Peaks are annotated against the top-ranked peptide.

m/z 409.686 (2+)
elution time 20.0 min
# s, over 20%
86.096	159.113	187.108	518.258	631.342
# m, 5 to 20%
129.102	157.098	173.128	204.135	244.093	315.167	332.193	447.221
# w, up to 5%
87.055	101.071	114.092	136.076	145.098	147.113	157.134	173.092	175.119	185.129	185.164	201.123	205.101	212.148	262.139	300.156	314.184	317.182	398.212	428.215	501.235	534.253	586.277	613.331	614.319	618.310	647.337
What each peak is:
205.101 → a2
212.148 → y2
398.212 → y4
586.277 → y6
Call: TMGMADGK(+8) (about even, 45%) / EGAGGANDK (less likely, 15%) / something else (about even, 40%)
More than one sequence is compatible with the scan.
Measured neutral mass: 817.357 Da

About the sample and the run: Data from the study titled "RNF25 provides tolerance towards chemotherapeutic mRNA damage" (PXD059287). The analysed material came from Homo sapiens. Experimental condition: strain: HAP1; material: cells; dose: 5 µM; time: 4 hours; extract: diGly (ubiquitin remnant) peptide enrichment. The proteins had been digested by trypsin. Tandem mass spectra were obtained on Q Exactive Plus by means of HCD fragmentation.